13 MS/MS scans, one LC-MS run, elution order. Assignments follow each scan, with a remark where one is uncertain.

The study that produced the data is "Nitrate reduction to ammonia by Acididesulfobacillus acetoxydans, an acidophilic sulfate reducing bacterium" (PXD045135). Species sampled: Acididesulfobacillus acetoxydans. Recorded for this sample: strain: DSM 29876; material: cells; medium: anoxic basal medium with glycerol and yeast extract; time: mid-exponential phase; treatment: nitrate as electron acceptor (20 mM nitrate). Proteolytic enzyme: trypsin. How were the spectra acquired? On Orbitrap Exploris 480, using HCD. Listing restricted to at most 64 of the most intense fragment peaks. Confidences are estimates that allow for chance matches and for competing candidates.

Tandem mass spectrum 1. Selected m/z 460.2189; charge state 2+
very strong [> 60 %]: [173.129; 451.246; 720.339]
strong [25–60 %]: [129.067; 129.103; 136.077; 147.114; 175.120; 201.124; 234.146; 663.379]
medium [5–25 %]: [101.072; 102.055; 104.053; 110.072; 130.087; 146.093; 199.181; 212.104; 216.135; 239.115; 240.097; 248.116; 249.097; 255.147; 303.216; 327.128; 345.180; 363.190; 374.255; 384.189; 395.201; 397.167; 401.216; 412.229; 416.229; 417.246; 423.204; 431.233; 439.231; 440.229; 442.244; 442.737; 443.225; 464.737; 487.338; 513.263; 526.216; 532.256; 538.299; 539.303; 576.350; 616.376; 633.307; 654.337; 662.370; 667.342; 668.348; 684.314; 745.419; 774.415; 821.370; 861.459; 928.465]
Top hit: no reliable match
Measured neutral mass: 918.423 Da

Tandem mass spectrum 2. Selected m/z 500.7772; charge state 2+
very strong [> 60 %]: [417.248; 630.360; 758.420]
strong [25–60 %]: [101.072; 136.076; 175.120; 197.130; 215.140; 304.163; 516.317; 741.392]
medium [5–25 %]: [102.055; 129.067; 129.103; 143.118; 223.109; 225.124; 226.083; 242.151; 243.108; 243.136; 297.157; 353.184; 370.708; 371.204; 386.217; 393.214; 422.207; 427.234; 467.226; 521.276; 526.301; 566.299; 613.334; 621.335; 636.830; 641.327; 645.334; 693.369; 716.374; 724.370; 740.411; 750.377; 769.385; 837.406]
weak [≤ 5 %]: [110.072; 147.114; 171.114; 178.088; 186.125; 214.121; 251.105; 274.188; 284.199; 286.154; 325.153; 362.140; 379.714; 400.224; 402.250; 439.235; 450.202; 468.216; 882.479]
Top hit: ELQNVIER
How sure: confident
Calculated monoisotopic mass: 999.5349 Da
Measured neutral mass: 999.540 Da
Stretches of unproven order: E1-L2
Labelled peaks:
* 101.072 = Q immonium
* 102.055 = a1+
* 175.120 = y1+
* 186.125 = int(NV-CO)
* 214.121 = int(NV)
* 215.140 = a2+
* 225.124 = b2-H2O+
* 242.151 = int(LQ)
* 243.108 = int(QN)
* 243.136 = b2+
* 286.154 = y2-H2O+
* 304.163 = y2+
* 353.184 = b3-H2O+
* 370.708 = y6-H2O++
* 371.204 = y6-NH3++
* 379.714 = y6++
* 400.224 = y3-NH3+
* 417.248 = y3+
* 467.226 = b4-H2O+
* 468.216 = b4-NH3+
* 516.317 = y4+
* 566.299 = b5-H2O+
* 613.334 = y5-NH3+
* 630.360 = y5+
* 740.411 = y6-H2O+
* 741.392 = y6-NH3+
* 758.420 = y6+
Another precursor seems to contribute: GLIAGADVQR, 2+, precursor 500.29. Ions: b2+ 171.114, b3+ 284.199, y3+ 402.250, y6+ 645.334, y7+ 716.374

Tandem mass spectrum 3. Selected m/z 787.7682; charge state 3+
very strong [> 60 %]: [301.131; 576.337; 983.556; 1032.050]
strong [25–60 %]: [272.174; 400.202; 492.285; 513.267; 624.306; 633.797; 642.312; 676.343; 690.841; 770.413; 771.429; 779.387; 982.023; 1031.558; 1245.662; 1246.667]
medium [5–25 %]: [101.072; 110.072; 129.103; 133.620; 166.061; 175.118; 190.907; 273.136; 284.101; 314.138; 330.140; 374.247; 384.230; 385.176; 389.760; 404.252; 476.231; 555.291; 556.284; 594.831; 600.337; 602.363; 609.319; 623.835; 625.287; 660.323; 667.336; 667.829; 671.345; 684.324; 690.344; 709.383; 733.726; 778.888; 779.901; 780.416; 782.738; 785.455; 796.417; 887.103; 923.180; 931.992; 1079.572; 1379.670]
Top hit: no confident match
Measured neutral mass: 2360.283 Da

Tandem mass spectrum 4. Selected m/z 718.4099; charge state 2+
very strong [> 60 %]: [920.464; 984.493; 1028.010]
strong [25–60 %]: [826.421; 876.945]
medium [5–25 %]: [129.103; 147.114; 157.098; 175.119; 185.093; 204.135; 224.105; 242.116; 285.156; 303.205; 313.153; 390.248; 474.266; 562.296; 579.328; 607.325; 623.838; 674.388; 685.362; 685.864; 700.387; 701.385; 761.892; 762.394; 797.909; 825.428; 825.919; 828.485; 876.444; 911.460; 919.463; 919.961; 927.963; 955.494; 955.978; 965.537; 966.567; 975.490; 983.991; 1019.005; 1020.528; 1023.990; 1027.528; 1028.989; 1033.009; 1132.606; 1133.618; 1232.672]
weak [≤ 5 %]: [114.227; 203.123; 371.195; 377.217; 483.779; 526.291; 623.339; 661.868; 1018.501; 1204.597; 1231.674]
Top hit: unassigned
Measured neutral mass: 1434.805 Da
Some peaks fit a peptide that may have been co-isolated: IGAEVHPSDILVGK, 2+, precursor 717.90. Ions: y1+ 147.114, y2+ 204.135, y3+ 303.205, b4+ 371.195, y8+ 828.485, y9+ 965.537, b11+ 1132.606, b12+ 1231.674

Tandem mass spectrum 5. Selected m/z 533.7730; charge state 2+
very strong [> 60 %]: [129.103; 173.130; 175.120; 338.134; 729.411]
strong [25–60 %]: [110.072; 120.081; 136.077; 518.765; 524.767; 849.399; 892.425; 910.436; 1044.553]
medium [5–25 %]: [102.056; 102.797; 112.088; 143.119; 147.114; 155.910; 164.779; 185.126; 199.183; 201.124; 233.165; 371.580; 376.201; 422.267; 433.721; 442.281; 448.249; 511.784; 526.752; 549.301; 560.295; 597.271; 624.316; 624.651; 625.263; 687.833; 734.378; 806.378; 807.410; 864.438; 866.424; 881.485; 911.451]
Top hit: no reliable match
Measured neutral mass: 1065.531 Da

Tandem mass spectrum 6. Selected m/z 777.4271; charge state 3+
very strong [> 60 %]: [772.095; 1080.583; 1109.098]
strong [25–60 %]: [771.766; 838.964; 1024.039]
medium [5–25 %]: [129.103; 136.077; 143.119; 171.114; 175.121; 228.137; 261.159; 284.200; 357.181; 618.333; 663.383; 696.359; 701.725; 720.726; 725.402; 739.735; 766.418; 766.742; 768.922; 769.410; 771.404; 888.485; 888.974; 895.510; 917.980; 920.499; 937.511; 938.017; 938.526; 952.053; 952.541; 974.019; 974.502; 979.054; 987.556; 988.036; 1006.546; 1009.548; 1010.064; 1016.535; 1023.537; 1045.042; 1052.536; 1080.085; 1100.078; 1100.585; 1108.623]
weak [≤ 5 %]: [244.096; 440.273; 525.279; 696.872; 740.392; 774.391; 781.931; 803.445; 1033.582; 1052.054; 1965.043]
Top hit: no reliable match
Measured neutral mass: 2329.259 Da

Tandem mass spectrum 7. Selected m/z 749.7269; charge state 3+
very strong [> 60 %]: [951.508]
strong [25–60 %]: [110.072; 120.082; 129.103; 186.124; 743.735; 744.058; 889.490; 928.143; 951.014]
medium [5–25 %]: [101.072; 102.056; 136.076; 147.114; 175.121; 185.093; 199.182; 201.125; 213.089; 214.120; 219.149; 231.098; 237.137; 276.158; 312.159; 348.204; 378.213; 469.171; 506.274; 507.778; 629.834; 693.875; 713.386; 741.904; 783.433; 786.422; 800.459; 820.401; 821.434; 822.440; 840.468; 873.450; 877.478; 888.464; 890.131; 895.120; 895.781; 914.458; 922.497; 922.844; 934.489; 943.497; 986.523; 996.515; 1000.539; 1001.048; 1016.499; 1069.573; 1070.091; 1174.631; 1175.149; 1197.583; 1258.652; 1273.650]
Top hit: QGANDYLVKPFHFEELLAR
How sure: leaning
Measured neutral mass: 2246.159 Da
Labelled peaks:
* 101.072 = a1+
* 102.056 = E immonium
* 110.072 = H immonium
* 120.082 = F immonium
* 136.076 = Y immonium
* 175.121 = y1+
* 469.171 = b5-NH3+
* 507.778 = y8++
* 629.834 = y10++
* 693.875 = y11++
* 713.386 = y6-NH3+
* 744.058 = precursor-NH3+++
* 877.478 = y7+
* 996.515 = y8-H2O+
* 1258.652 = y10+

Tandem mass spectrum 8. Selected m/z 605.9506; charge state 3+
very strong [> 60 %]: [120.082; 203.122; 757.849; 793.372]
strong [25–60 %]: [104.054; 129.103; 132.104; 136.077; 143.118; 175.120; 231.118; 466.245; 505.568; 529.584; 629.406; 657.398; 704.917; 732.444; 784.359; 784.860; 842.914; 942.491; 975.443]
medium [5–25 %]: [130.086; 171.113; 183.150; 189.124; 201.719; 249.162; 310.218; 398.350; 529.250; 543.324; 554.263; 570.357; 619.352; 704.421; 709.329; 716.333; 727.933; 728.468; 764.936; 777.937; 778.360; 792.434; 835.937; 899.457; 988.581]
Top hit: unassigned
Measured neutral mass: 1814.830 Da

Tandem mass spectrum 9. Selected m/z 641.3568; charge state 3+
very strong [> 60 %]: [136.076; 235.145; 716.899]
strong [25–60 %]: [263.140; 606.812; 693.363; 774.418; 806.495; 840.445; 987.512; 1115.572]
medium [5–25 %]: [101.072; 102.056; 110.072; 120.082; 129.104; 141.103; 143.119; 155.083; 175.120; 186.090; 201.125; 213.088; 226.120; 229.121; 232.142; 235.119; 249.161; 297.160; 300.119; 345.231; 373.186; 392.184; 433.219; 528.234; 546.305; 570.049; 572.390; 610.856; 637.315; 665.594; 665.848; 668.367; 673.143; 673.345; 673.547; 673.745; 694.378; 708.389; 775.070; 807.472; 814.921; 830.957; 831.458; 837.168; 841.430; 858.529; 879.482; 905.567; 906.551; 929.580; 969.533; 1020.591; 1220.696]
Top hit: unidentified
Measured neutral mass: 1921.049 Da

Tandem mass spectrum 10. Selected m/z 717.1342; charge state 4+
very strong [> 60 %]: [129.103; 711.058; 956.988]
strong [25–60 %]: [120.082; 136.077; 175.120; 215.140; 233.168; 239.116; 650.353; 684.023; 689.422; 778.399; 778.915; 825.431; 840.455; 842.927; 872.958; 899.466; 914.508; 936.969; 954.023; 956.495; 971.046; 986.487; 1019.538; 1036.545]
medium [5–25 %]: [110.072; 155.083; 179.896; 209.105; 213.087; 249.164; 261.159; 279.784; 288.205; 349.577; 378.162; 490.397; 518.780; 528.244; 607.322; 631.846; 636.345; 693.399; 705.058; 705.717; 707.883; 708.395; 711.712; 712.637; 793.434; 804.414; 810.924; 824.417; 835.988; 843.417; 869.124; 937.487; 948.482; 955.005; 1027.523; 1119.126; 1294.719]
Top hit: not identified
Measured neutral mass: 2864.508 Da

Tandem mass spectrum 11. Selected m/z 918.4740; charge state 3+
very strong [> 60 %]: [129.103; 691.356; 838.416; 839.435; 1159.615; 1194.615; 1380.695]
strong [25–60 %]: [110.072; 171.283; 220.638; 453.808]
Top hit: VSFDEIGAPVGTTVSVENLFYNAPAR
How sure: tentative
Measured neutral mass: 2752.400 Da
Labelled peaks:
* 691.356 = y6+
* 838.416 = y7+
* 1380.695 = y12+

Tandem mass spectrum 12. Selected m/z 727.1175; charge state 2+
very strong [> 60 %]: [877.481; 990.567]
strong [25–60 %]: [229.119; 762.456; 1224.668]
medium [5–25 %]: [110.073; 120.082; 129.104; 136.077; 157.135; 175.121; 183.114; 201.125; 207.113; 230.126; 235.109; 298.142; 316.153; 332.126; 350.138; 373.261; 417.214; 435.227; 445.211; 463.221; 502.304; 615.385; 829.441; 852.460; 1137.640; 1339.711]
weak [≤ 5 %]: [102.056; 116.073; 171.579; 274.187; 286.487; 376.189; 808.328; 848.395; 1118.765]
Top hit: no peptide assigned
Measured neutral mass: 1452.220 Da
Some peaks fit a peptide that may have been co-isolated: LDSFLDFLEVVR, 2+, precursor 726.90. Ions: y1+ 175.121, b2+ 229.119, y2+ 274.187, b3+ 316.153, b4+ 463.221, y5+ 615.385, y6+ 762.456, y7+ 877.481, y8+ 990.567, y10+ 1224.668

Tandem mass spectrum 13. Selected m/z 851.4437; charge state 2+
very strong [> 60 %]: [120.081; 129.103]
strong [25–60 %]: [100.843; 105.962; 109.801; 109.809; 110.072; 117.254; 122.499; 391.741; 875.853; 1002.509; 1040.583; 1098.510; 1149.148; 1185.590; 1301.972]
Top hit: none found
Measured neutral mass: 1700.873 Da